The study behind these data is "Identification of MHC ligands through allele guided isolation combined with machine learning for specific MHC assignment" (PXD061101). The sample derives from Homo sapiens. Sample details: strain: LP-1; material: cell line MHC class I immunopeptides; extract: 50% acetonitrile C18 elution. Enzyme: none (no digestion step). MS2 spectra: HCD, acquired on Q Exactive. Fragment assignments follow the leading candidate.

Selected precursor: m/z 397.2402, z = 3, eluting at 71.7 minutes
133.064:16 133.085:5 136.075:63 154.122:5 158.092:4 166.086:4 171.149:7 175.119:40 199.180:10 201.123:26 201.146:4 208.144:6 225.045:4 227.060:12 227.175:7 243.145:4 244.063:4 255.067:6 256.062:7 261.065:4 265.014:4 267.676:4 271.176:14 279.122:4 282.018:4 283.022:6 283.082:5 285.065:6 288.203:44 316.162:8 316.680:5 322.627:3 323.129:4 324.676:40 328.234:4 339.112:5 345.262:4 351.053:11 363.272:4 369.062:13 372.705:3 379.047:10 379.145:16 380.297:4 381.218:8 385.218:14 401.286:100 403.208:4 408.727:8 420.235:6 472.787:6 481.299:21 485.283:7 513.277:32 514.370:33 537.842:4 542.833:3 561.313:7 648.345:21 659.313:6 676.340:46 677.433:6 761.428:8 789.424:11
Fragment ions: y3 401.286, Imm-Y 136.075, b5 676.340, y2 288.203, y1 175.119, y4 514.370, b4 513.277, a2 201.123, y7++ 481.299, a5 648.345, y2-NH3 271.176, b3 385.218, b6 789.424, LI-CO internal 199.180, a6 761.428, a4 485.283, LRQY internal 561.313, LI internal 227.175, b5-NH3 659.313, y7-NH3++ 472.787, y5 677.433, y8++ 537.842, y3++ 201.146, y1-NH3 158.092
Interpretation: DLRQYLILR
Reliability: very high, 99%
Modified residues: none
Calculated monoisotopic mass: 1188.6979 Da
Explained intensity: 66%
Bonds covered: 8 of 8
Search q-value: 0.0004
From protein: E3 ubiquitin-protein ligase RNF34 (RNF34, Q969K3)
Position in protein: 122-130
Precursor neutral mass: 1188.699 Da